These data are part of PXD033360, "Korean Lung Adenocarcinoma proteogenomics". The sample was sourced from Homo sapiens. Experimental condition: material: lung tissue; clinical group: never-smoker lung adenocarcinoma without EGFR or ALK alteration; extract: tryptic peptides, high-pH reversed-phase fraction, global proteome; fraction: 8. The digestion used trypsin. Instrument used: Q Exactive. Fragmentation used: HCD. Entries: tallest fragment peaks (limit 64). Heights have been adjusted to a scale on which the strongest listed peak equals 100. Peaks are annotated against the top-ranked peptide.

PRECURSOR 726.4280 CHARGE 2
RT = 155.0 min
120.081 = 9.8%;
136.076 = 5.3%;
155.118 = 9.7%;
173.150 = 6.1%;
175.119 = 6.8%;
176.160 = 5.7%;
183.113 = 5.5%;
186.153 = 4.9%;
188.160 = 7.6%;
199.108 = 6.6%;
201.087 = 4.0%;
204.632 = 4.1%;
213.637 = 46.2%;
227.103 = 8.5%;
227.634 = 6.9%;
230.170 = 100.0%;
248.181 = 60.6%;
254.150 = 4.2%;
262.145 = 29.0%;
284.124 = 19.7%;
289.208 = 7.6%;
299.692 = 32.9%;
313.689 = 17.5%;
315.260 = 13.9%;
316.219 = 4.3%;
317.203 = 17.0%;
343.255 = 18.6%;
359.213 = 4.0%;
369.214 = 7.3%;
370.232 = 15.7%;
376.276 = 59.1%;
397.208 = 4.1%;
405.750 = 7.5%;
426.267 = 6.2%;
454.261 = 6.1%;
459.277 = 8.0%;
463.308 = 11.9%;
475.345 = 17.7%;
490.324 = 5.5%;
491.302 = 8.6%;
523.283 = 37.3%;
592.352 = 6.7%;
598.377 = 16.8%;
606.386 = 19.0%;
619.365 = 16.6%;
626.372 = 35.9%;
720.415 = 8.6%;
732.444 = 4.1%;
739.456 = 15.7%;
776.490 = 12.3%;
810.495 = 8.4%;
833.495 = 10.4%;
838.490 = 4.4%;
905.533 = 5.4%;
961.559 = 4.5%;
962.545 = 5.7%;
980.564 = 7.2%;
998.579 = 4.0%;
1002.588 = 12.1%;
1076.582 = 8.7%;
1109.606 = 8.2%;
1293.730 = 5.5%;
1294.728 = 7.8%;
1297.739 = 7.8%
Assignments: {"376.28": "y1", "491.30": "y2", "732.44": "y4", "962.55": "y6", "1109.61": "y7", "343.26": "b1", "490.32": "b2", "619.37": "b3", "720.42": "b4", "833.50": "b5", "961.56": "b6", "1076.58": "b7", "315.26": "a1", "120.08": "Imm-F", "230.17": "tag ion"}
Match: [+229.1629]-IFETLQDK[+229.1629] - 99%
Precursor error: -1.6 ppm | Backbone bonds with an ion: 7 of 7 | Protein: Tuftelin-interacting protein 11 (TFIP11, Q9UBB9) | Measured neutral mass: 1450.841 Da | Stretches of unproven order: none